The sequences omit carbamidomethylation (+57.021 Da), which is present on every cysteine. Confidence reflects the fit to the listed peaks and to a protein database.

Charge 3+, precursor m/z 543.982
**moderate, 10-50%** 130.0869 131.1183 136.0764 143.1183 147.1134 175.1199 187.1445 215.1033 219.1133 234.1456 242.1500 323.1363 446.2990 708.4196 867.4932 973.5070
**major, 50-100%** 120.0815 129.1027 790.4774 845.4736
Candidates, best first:
- VDNKVGNLGSTVVISK, high
PTMs: none; Explained intensity: 45%; Cleavages seen: 5 of 15; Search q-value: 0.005; From protein: Large ribosomal subunit protein eL22A (rpl22, Q54JE3); Organism: Dictyostelium discoideum; Residues whose order the peaks leave open: V1-D2, N3-L8, G9-V12, V13-I14
Assigned peaks: 129.1027 y1-H2O | 790.4774 y8 | 234.1456 y2 | 708.4196 y14(2+) | 446.2990 y4 | 215.1033 b2 | 147.1134 y1 | 130.0869 y1-NH3

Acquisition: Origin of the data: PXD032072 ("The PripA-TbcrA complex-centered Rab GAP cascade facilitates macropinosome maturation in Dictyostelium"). Source species: Dictyostelium discoideum. Digestion was done with trypsin. Spectra from Q Exactive, fragmentation method HCD.